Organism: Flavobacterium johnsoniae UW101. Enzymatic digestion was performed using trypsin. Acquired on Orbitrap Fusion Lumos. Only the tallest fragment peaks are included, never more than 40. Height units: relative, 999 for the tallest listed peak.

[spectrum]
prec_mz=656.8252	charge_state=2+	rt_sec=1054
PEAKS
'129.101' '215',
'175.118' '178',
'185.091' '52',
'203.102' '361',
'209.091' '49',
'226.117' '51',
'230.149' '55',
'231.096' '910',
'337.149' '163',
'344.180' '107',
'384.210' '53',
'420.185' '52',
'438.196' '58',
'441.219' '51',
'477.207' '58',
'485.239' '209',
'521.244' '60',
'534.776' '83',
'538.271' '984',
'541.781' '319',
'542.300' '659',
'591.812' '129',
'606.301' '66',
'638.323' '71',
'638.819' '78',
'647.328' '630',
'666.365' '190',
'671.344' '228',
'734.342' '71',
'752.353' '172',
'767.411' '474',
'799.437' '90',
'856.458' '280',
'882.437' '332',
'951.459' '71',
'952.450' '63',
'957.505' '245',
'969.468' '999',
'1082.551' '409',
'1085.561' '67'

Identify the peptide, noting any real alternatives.
TEISDTKPHER
Match probability: 0.99

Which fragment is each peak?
{"y1+": 175.118, "y3+": 441.219, "y4+": 538.271, "y5+": 666.365, "y6+": 767.411, "y6++": 384.210, "y7+": 882.437, "y8+": 969.468, "y8++": 485.239, "y9+": 1082.551, "y9++": 541.781, "y10++": 606.301, "b2+": 231.096, "b3+": 344.180, "y4-NH3+": 521.244, "y8-H2O+": 951.459, "y8-NH3+": 952.450, "a2+": 203.102, "int(TK)": 230.149}

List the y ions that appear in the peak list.
y1, y3, y4, y5, y6, y7, y8, y9 and y10.

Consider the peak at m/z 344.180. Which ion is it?
The ion at m/z 344.180 is b3+, corresponding to the first 3 residues (TEI), charge 1+.

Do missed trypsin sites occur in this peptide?
There are none.

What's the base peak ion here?
Peak at m/z 969.468, assigned y8+: the last 8 residues (SDTKPHER), charge 1+.